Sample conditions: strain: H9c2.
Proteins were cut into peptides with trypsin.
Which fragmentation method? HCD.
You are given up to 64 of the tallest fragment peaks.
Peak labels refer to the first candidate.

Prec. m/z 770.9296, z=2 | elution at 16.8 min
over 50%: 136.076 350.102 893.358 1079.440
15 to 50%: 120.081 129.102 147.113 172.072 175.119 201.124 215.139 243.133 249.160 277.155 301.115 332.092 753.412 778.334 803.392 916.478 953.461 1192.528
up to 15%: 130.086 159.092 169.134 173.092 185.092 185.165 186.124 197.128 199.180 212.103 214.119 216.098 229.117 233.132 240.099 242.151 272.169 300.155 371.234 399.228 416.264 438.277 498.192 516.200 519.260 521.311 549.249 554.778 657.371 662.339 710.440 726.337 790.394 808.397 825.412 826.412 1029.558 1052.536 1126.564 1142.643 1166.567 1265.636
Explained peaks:
* 147.113 = y1
* 803.392 = y8
* 916.478 = y9
* 1029.558 = y10
* 1142.643 = y11
* 243.133 = b2
* 300.155 = b3
* 399.228 = b4
* 129.102 = y1-H2O
* 130.086 = y1-NH3
* 201.124 = y2-NH3
* 371.234 = y4-NH3
* 215.139 = a2
ID: LEGVILLGDQDVAAK 0.99
Mods: none
Molecular formula: C68H117N17O23
Theoretical neutral mass: 1539.8508 Da
Error: -4.0 ppm
Share of listed intensity explained: 19%
Cleavages seen: 7 of 14
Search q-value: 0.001
Precursor neutral mass: 1539.845 Da
Order not fixed by the main ion series: L1-E2, G8-A14